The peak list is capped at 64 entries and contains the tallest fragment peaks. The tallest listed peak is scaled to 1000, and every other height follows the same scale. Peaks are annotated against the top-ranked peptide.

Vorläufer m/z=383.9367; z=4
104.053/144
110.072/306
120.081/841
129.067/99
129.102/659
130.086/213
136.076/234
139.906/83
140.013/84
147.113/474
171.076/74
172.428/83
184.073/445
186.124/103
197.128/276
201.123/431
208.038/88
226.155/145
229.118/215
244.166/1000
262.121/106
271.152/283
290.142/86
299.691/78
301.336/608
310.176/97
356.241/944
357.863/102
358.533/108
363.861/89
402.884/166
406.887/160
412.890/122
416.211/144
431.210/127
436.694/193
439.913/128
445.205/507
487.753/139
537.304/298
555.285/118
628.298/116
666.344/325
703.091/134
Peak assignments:
y1 147.113
y2 244.166
y4 416.211
b2 262.121
b4 555.285
b7++ 445.205
y1-H2O 129.102
y1-NH3 130.086
y2-H2O 226.155
b7-NH3++ 436.694
immonium H 110.072
immonium F 120.081
immonium Y 136.076
Possible identities:
- FNHRYGNLDGDPK, probability 0.99
Modified residues: none | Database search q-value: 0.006 | Protein's organism: Mus musculus | Observed mass: 1531.718 Da

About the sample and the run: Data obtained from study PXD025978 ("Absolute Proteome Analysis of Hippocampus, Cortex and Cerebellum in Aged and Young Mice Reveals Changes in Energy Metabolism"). Sample organism: Mus musculus. Experimental condition: strain: C57BL/10J; extract: SDS lysate, MED FASP LysC and trypsin digest. The peptides result from digestion with trypsin. Recorded with HCD fragmentation (instrument: Q Exactive HF).